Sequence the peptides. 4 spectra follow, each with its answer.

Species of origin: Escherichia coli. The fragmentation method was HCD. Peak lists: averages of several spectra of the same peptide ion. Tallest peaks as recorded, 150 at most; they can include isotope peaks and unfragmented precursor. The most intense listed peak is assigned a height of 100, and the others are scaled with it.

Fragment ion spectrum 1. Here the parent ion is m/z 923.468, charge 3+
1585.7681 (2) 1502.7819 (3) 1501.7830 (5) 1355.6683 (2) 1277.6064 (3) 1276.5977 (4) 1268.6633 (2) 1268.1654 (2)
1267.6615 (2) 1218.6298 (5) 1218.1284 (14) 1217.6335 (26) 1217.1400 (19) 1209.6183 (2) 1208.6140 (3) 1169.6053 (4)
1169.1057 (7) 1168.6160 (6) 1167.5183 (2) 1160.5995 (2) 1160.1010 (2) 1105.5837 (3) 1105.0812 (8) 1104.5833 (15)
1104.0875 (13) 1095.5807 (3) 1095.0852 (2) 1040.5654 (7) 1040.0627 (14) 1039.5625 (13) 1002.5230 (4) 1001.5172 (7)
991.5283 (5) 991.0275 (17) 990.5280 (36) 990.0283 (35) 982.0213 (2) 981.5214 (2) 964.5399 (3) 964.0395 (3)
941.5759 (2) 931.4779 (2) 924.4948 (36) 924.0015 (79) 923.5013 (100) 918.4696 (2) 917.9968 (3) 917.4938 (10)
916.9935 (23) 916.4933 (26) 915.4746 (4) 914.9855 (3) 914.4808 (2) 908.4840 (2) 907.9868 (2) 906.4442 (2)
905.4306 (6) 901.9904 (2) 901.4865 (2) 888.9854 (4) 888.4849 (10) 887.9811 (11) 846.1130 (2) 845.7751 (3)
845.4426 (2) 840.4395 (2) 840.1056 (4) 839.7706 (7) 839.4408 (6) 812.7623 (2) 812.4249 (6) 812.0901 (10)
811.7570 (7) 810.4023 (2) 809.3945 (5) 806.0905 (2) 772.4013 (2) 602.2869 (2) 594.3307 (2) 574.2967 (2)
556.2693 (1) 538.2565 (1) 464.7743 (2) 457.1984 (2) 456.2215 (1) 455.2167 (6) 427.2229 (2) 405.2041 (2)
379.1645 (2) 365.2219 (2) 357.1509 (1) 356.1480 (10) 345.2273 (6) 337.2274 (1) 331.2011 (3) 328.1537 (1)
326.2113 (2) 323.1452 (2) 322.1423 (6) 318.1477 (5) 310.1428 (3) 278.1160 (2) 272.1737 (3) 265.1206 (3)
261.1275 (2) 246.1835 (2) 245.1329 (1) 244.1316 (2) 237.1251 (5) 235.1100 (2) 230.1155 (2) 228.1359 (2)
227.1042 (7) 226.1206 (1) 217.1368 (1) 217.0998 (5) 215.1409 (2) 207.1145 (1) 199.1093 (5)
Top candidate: FSTPEEVFGPLSIQALKDEGRYER
ID confidence: fairly confident, 90%
Molecular formula: C124H190N32O40
Protein: Regulatory ATPase RavA (ravA, P31473)
Position in protein: 76-99
Order not fixed by the main ion series: F1-S2, P10-D18, E19-R24
Peaks accounted for:
m/z 990.5280: y17++ 13C
m/z 990.0283: y17++
m/z 916.4933: y16++
m/z 1217.6335: y21++ 13C
m/z 916.9935: y16++ 13C
m/z 1217.1400: y21++
m/z 991.0275: y17++ 13C2
m/z 1104.5833: y19++ 13C
m/z 1218.1284: y21++ 13C2
m/z 1040.0627: y18++ 13C
m/z 1039.5625: y18++
m/z 1104.0875: y19++
m/z 887.9811: y15++
m/z 917.4938: y16++ 13C2
m/z 888.4849: y15++ 13C
m/z 356.1480: internal-PEE
m/z 812.0901: y21+++ 13C
m/z 1105.0812: y19++ 13C2
m/z 227.1042: internal-PE
m/z 1040.5654: y18++ 13C2
m/z 811.7570: y21+++
m/z 1169.1057: y20++ 13C
m/z 812.4249: y21+++ 13C2
m/z 1168.6160: y20++
m/z 455.2167: internal-PEEV
m/z 809.3945: y6
m/z 1218.6298: y21++ 13C3
m/z 318.1477: b3-H2O
m/z 991.5283: y17++ 13C3
m/z 199.1093: internal-TP
m/z 217.0998: b2-H2O
m/z 1169.6053: y20++ 13C2
m/z 888.9854: y15++ 13C2
m/z 915.4746: b17-NH3++ 13C2
m/z 310.1428: internal-TPE-H2O
m/z 1208.6140: y21-NH3++
m/z 1105.5837: y19++ 13C3
m/z 914.9855: b17-NH3++ 13C
m/z 1095.5807: y19-NH3++
m/z 845.7751: y22+++ 13C
m/z 917.9968: y16++ 13C3
m/z 914.4808: b17-NH3++
m/z 574.2967: y9-H2O++
m/z 812.7623: y21+++ 13C3
m/z 845.4426: y22+++
m/z 981.5214: y17-NH3++
m/z 602.2869: internal-PEEVF
m/z 810.4023: y6 13C
m/z 1267.6615: y22++
m/z 907.9868: y16-NH3++
m/z 982.0213: y17-NH3++ 13C
m/z 846.1130: y22+++ 13C2
m/z 244.1316: internal-KD
m/z 1268.1654: y22++ 13C
m/z 908.4840: y16-NH3++ 13C
m/z 1268.6633: y22++ 13C2
m/z 405.2041: y6++
m/z 1160.5995: y20-NH3++ 13C
m/z 1095.0852: y19-H2O++
m/z 1160.1010: y20-NH3++
m/z 235.1100: b2
m/z 457.1984: internal-TPEE
m/z 357.1509: internal-PEE 13C
m/z 207.1145: a2
m/z 456.2215: internal-PEEV 13C
m/z 328.1537: internal-TPE

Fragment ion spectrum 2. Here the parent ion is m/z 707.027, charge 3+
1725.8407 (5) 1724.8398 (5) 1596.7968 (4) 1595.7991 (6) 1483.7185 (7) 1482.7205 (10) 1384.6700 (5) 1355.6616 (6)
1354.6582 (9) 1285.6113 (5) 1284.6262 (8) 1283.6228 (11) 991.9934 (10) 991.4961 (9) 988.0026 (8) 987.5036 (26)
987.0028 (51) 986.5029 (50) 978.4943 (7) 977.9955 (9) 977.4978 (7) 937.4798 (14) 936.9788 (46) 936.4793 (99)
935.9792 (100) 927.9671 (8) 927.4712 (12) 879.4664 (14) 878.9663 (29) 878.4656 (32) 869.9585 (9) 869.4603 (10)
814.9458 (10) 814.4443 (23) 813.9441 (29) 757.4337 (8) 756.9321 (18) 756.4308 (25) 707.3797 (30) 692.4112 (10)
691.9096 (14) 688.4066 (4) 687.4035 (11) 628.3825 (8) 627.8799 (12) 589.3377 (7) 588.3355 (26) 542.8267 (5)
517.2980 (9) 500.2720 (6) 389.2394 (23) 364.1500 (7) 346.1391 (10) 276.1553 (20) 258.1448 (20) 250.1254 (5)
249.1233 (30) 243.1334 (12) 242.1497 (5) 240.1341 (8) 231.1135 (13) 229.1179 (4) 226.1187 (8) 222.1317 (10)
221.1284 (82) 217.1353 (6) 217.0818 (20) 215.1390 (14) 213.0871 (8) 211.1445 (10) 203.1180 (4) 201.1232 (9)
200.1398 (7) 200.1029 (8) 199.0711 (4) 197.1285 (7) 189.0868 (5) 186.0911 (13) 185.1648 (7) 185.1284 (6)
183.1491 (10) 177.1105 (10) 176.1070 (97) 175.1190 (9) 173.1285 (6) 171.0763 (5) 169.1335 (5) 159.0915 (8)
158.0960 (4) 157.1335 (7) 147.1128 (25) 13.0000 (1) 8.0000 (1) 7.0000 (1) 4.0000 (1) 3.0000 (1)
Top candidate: FTDEDEQGLRQLVAQLEK
ID confidence: confident, 99%
Molecular formula: C91H147N25O33
Protein: Free methionine-R-sulfoxide reductase (msrC, P76270)
Position in protein: 132-149
Order not fixed by the main ion series: G8-L9, R10-L12
Peaks accounted for:
m/z 935.9792: y16++
m/z 936.4793: y16++ 13C
m/z 221.1284: a2
m/z 987.0028: y17++ 13C
m/z 986.5029: y17++
m/z 936.9788: y16++ 13C2
m/z 878.4656: y15++
m/z 249.1233: b2
m/z 878.9663: y15++ 13C
m/z 813.9441: y14++
m/z 987.5036: y17++ 13C2
m/z 588.3355: y5
m/z 147.1128: y1
m/z 756.4308: y13++
m/z 814.4443: y14++ 13C
m/z 389.2394: y3
m/z 276.1553: y2
m/z 258.1448: y2-H2O
m/z 217.0818: internal-TD
m/z 756.9321: y13++ 13C
m/z 937.4798: y16++ 13C3
m/z 879.4664: y15++ 13C2
m/z 691.9096: y12++
m/z 215.1390: internal-LE-CO
m/z 231.1135: b2-H2O
m/z 186.0911: internal-QG
m/z 627.8799: y11++
m/z 927.4712: y16-NH3++
m/z 243.1334: internal-LE
m/z 687.4035: y6
m/z 869.4603: y15-H2O++
m/z 814.9458: y14++ 13C2
m/z 692.4112: y12++ 13C
m/z 222.1317: a2 13C
m/z 346.1391: b3-H2O
m/z 977.9955: y17-H2O++ 13C
m/z 869.9585: y15-H2O++ 13C
m/z 517.2980: y4
m/z 200.1029: internal-AQ
m/z 988.0026: y17++ 13C3
m/z 927.9671: y16-NH3++ 13C
m/z 628.3825: y11++ 13C
m/z 757.4337: y13++ 13C2
m/z 977.4978: y17-H2O++
m/z 364.1500: b3
m/z 589.3377: y5 13C
m/z 978.4943: y17-H2O++ 13C2
m/z 500.2720: y4-NH3
m/z 189.0868: internal-TD-CO
m/z 250.1254: b2 13C
m/z 242.1497: internal-QL
m/z 542.8267: y9++
m/z 199.0711: internal-TD-H2O
m/z 688.4066: y6 13C
m/z 158.0960: internal-QG-CO

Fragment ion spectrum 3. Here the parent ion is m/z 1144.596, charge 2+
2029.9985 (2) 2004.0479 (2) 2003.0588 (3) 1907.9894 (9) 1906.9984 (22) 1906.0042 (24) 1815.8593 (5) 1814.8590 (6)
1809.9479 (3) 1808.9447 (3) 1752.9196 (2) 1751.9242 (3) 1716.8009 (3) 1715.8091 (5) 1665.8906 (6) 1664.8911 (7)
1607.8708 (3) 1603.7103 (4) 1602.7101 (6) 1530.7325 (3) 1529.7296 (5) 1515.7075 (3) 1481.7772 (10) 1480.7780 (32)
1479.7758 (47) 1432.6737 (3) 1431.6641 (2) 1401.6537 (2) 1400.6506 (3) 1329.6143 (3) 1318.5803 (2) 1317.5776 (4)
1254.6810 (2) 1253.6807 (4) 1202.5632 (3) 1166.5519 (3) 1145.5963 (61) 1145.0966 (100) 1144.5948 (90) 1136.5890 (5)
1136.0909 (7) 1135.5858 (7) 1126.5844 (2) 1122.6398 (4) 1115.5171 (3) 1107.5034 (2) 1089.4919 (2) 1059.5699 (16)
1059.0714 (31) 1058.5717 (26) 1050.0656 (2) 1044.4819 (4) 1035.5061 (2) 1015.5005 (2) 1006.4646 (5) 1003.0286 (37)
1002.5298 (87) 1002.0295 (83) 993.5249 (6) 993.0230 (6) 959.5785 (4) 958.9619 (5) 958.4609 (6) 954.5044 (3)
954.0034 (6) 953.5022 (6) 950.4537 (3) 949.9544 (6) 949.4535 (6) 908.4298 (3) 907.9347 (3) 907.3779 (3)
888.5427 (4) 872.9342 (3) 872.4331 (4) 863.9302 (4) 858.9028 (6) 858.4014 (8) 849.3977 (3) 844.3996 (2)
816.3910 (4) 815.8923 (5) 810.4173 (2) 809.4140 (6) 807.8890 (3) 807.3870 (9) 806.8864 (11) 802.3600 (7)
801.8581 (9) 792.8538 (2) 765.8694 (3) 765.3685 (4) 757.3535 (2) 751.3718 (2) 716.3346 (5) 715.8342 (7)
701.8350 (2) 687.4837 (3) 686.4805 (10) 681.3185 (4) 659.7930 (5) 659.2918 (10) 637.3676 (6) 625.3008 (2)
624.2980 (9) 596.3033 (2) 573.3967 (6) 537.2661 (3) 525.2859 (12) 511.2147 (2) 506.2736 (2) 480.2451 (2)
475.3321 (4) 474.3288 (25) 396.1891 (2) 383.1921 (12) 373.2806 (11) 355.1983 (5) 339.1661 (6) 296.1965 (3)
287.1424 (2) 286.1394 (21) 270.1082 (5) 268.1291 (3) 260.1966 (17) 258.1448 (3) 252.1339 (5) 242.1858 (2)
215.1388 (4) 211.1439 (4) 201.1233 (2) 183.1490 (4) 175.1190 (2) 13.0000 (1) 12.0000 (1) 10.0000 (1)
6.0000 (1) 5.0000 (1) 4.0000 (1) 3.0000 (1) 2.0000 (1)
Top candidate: GDLPPGSGKPEMYASDLVTLLK
ID confidence: confident, 99%
Molecular formula: C102H166N24O33S
Protein: 5,10-methylenetetrahydrofolate reductase (metF, P0AEZ1)
Position in protein: 119-140
Order not fixed by the main ion series: G1-D2, P10-E11, S15-D16, L21-K22
Peaks accounted for:
m/z 1145.0966: precursor++ 13C
m/z 1144.5948: precursor++
m/z 1002.5298: y19++ 13C
m/z 1002.0295: y19++
m/z 1145.5963: precursor++ 13C2
m/z 1479.7758: y13
m/z 1003.0286: y19++ 13C2
m/z 1480.7780: y13 13C
m/z 1059.0714: y20++ 13C
m/z 1058.5717: y20++
m/z 474.3288: y4
m/z 1906.0042: y18
m/z 1906.9984: y18 13C
m/z 286.1394: b3
m/z 260.1966: y2
m/z 1059.5699: y20++ 13C2
m/z 383.1921: b4
m/z 373.2806: y3
m/z 686.4805: y6
m/z 1481.7772: y13 13C2
m/z 1907.9894: y18 13C2
m/z 801.8581: b16++
m/z 624.2980: b7
m/z 858.4014: b17++
m/z 1664.8911: y15
m/z 1136.0909: precursor-H2O++ 13C
m/z 802.3600: b16++ 13C
m/z 1135.5858: precursor-H2O++
m/z 809.4140: b9
m/z 858.9028: b17++ 13C
m/z 953.5022: y18++
m/z 949.4535: b19-H2O++
m/z 993.5249: y19-H2O++ 13C
m/z 339.1661: internal-PPGS
m/z 1602.7101: b16
m/z 1814.8590: b18
m/z 954.0034: y18++ 13C
m/z 573.3967: y5
m/z 958.4609: b19++
m/z 993.0230: y19-H2O++
m/z 949.9544: b19-H2O++ 13C
m/z 1665.8906: y15 13C
m/z 1815.8593: b18 13C
m/z 1136.5890: precursor-H2O++ 13C2
m/z 958.9619: b19++ 13C
m/z 355.1983: a4
m/z 252.1339: internal-PPG
m/z 681.3185: b8
m/z 1122.6398: y10
m/z 475.3321: y4 13C
m/z 1603.7103: b16 13C
m/z 183.1490: internal-LP-CO
m/z 211.1439: internal-LP
m/z 215.1388: internal-TL
m/z 888.5427: y8
m/z 959.5785: y9
m/z 1253.6807: y11
m/z 1808.9447: y17
m/z 1607.8708: y14
m/z 1400.6506: b14
m/z 908.4298: b18++ 13C
m/z 907.9347: b18++
m/z 1751.9242: y16
m/z 1329.6143: b13
m/z 268.1291: b3-H2O
m/z 1166.5519: b12
m/z 537.2661: b6
m/z 258.1448: a3
m/z 1809.9479: y17 13C
m/z 687.4837: y6 13C
m/z 954.5044: y18++ 13C2
m/z 950.4537: b19-H2O++ 13C2
m/z 2003.0588: y19
m/z 849.3977: b17-H2O++
m/z 596.3033: a7
m/z 242.1858: y2-H2O
m/z 480.2451: b5
m/z 2004.0479: y19 13C
m/z 201.1233: internal-VT
m/z 1752.9196: y16 13C
m/z 1401.6537: b14 13C
m/z 792.8538: b16-H2O++
m/z 1050.0656: y20-NH3++
m/z 1035.5061: b11
m/z 396.1891: internal-PPGSG
m/z 625.3008: b7 13C
m/z 1254.6810: y11 13C
m/z 810.4173: b9 13C
m/z 287.1424: b3 13C

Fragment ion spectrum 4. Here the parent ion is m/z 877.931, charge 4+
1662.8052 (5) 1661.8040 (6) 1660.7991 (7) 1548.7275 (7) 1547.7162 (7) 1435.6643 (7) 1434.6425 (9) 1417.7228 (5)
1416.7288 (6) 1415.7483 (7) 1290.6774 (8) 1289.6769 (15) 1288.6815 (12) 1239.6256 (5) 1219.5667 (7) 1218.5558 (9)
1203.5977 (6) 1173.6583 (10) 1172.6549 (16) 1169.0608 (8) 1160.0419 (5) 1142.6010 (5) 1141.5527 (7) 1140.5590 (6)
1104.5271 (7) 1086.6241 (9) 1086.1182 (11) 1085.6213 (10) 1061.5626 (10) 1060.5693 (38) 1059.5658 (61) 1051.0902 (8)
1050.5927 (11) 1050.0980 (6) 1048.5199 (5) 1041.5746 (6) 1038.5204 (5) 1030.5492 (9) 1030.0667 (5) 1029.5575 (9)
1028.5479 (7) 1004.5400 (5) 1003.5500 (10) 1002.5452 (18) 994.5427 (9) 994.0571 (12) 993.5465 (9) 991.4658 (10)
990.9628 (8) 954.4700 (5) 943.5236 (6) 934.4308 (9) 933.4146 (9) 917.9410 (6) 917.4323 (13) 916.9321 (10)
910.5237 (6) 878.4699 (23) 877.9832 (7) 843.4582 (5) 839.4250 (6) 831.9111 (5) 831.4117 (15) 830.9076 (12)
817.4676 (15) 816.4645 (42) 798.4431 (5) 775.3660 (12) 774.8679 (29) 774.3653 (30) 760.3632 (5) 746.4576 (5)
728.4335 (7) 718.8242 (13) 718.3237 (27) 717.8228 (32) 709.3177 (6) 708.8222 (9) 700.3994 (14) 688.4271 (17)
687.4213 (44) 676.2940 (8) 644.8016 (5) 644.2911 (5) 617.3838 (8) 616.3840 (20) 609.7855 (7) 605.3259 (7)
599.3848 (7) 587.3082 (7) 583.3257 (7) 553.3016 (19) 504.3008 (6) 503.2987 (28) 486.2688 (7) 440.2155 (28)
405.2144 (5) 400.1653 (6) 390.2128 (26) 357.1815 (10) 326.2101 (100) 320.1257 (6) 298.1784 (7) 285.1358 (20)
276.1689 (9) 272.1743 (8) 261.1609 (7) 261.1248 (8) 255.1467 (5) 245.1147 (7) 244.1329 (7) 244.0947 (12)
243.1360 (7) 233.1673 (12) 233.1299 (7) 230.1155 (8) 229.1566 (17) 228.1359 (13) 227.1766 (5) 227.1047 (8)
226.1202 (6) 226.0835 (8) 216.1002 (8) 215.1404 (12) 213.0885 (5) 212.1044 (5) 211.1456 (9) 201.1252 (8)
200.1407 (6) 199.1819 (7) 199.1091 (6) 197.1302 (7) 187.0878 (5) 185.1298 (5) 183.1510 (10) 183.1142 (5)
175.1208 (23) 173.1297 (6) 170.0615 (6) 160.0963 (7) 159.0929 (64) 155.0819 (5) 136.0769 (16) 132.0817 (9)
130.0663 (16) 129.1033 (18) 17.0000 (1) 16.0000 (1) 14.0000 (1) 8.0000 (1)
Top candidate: FHDYRVDGLDSELLN(deam)GFIN(deam)ELGWEALLNTR
ID confidence: confident, 99%
Molecular formula: C158H234N40O51
Order not fixed by the main ion series: F1-H2, Y4-L9, S11-E12, N15-G16, F17-I18
Peaks accounted for:
m/z 159.0929: immonium W
m/z 1059.5658: y9
m/z 687.4213: y6
m/z 816.4645: y7
m/z 1060.5693: y9 13C
m/z 717.8228: b12++
m/z 774.3653: b13++
m/z 774.8679: b13++ 13C
m/z 503.2987: y4
m/z 718.3237: b12++ 13C
m/z 390.2128: y3
m/z 175.1208: y1
m/z 285.1358: b2
m/z 616.3840: y5
m/z 1002.5452: y8
m/z 688.4271: y6 13C
m/z 136.0769: immonium Y
m/z 1172.6549: y10
m/z 817.4676: y7 13C
m/z 831.4117: b14++ 13C
m/z 917.4323: b16++ 13C
m/z 718.8242: b12++ 13C2
m/z 228.1359: internal-LN
m/z 775.3660: b13++ 13C2
m/z 830.9076: b14++
m/z 215.1404: internal-EL-CO
m/z 233.1673: internal-FI-CO
m/z 916.9321: b16++
m/z 1173.6583: y10 13C
m/z 1003.5500: y8 13C
m/z 1061.5626: y9 13C2
m/z 708.8222: b12-H2O++
m/z 1218.5558: b10
m/z 1434.6425: b12
m/z 276.1689: y2
m/z 216.1002: internal-NT
m/z 1169.0608: b20++
m/z 617.3838: y5 13C
m/z 199.1819: internal-LL-CO
m/z 1660.7991: b14
m/z 1548.7275: b13 13C
m/z 243.1360: internal-EL
m/z 1104.5271: b19++
m/z 1435.6643: b12 13C
m/z 486.2688: y4-NH3
m/z 160.0963: immonium W 13C
m/z 1547.7162: b13
m/z 261.1609: internal-FI
m/z 1219.5667: b10 13C
m/z 609.7855: b10++
m/z 504.3008: y4 13C
m/z 320.1257: internal-N(deam)GF
m/z 1661.8040: b14 13C
m/z 400.1653: b3
m/z 709.3177: b12-H2O++ 13C
m/z 1203.5977: y21++
m/z 1416.7288: y12
m/z 200.1407: internal-LN-CO
m/z 917.9410: b16++ 13C2
m/z 644.2911: b11-H2O++
m/z 1417.7228: y12 13C
m/z 1004.5400: y8 13C2
m/z 644.8016: b11-H2O++ 13C
m/z 1662.8052: b14 13C2
m/z 185.1298: internal-AL
m/z 227.1766: internal-LL
m/z 831.9111: b14++ 13C2
m/z 1160.0419: b20-H2O++